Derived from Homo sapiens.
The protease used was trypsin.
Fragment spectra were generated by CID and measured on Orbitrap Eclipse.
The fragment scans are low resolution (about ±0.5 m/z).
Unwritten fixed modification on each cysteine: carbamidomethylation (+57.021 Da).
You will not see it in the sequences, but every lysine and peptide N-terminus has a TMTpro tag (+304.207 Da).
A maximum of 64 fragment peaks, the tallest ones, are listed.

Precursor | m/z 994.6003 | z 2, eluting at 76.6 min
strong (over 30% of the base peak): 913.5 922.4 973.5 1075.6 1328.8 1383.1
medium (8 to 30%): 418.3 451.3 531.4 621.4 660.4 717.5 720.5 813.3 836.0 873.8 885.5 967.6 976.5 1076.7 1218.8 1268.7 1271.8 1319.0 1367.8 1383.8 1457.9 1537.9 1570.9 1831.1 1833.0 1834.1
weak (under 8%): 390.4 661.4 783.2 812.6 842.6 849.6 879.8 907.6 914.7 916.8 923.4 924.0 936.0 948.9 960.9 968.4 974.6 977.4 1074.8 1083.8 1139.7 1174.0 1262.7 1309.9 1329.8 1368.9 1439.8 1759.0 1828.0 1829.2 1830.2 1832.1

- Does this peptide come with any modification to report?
  Modifications to report: none.

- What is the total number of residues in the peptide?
  13 amino acid residues.

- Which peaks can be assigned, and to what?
  - y1 +K, 451.3
- y3 +GL, 621.4
- y4 +V, 720.5
- y5 +E, 849.6
- y7 +PE, 1075.6
- y9 +PV, 1271.8
- y10 +G, 1328.8
- y11 +E, 1457.9
- y12 +L, 1570.9
- b1 +L, 418.3
- b2 +L, 531.4
- b3 +E, 660.4
- b4 +G, 717.5
- b6 +PV, 913.5
- b8 +PE, 1139.7
- b9 +E, 1268.7
- b10 +V, 1367.8
- b12 +GL, 1537.9
- y11-H2O, 1439.8
- a1, 390.4
- b3 iso1, 661.4
- b6 iso1, 914.7
- y7 iso1, 1076.7
- y10 iso1, 1329.8
- b10 iso1, 1368.9

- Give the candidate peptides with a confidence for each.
    LLEGPVPEEVGLK: 99%

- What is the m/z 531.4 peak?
  The ion at m/z 531.4 is b2, corresponding to the first 2 residues (LL), charge 1+.